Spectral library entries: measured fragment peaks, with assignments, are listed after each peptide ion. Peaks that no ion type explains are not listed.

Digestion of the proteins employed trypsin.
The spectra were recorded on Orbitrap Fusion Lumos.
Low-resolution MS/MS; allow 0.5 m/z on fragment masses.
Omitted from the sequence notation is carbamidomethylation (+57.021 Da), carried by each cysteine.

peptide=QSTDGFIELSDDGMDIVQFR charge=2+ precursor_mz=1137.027
322.3 423 = y2 / 414.3 696 = b4-H2O / 450.3 1080 = y3 / 472.3 2449 = b5-NH3 / 489.3 240 = b5 / 549.4 1042 = y4
608.4 307 = a6 / 618.3 753 = b6-H2O / 619.3 1829 = b6-NH3 / 636.4 463 = b6 / 662.5 2603 = y5 / 731.4 429 = b7-H2O
732.4 798 = b7-NH3 / 749.5 307 = b7 / 777.5 925 = y6 / 860.5 807 = b8-H2O / 878.5 384 = b8 / 908.5 410 = y7
965.6 4885 = y8 / 973.6 326 = b9-H2O / 1062.6 236 = y9-H2O / 1080.6 3093 = y9 / 1128.4 2649 = precursor-H2O^2+ / 1175.6 282 = b11-H2O
1195.6 2930 = y10 / 1264.7 584 = y11-H2O / 1282.7 9453 = y11 / 1290.7 349 = b12-H2O / 1377.7 518 = y12-H2O / 1395.8 7183 = y12
1506.8 2461 = y13-H2O / 1524.8 10000 = y13 / 1593.7 295 = b15-H2O / 1619.8 346 = y14-H2O / 1637.9 6318 = y14 / 1784.9 1210 = y15
1841.9 2166 = y16 / 1957.0 895 = y17
Confidence in the match: almost certain, 99%

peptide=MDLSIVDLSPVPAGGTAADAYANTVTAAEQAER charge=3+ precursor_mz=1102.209
360.2 693 = b3 / 429.3 2305 = b4-H2O / 447.3 1011 = b4 / 503.3 1366 = y4 / 542.4 1354 = b5-H2O / 560.4 820 = b5
632.4 2003 = y5 / 641.4 3340 = b6-H2O / 659.4 916 = b6 / 703.4 3000 = y6 / 712.4 1455 = y13^2+ / 756.4 1511 = b7-H2O or y7-H2O
774.4 4285 = y7 or b7 / 857.5 1288 = y8-H2O / 869.6 793 = b8-H2O / 875.5 10000 = y8 / 887.5 983 = b8 / 946.5 1059 = y19-H2O^2+ or a9
956.5 1362 = b9-H2O or y9-H2O / 974.6 5620 = y9 or b9 / 1068.3 2930 = y22^2+ / 1071.6 864 = b10 / 1075.6 3655 = y10 / 1117.7 760 = y23^2+
1152.6 1157 = b11-H2O / 1171.6 2134 = y11-H2O / 1189.6 7476 = y11 / 1200.6 686 = y25-H2O^2+ / 1242.7 2317 = y12-H2O / 1260.7 8477 = y12
1321.7 862 = b13-NH3 / 1405.7 1310 = y13-H2O / 1423.7 5713 = y13 / 1476.8 1014 = y14-H2O / 1494.8 3376 = y14 / 1591.8 1036 = y15-H2O
1609.8 3179 = y15 / 1662.8 704 = y16-H2O / 1680.8 2415 = y16 / 1751.8 1128 = y17 / 1966.9 760 = y20
Confidence in the match: almost certain, 99%

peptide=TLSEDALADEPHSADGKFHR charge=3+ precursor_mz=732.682
187.2 2576 = a2 / 215.2 854 = b2 / 302.2 230 = b3 / 403.2 473 = a4 / 459.3 303 = y3 / 567.5 288 = y10-H2O^2+
576.5 1554 = y10^2+ / 599.4 240 = b6-H2O / 640.7 860 = b12^2+ or y11^2+ / 644.4 1277 = y5 / 645.3 202 = y5 isotope / 698.5 1099 = y12^2+
702.4 415 = a7 / 759.5 414 = y6 / 790.6 2257 = y14^2+ / 826.1 2076 = y15^2+ / 830.5 551 = y7 / 883.7 2849 = y16^2+
917.5 1089 = y8 / 948.2 1398 = y17^2+ / 982.7 1389 = y18-H2O^2+ / 991.7 10000 = y18^2+ / 1054.5 498 = y9 / 1151.6 2959 = y10
1280.6 852 = y11 / 1395.7 965 = y12 / 1466.7 889 = y13
Confidence in the match: almost certain, 99%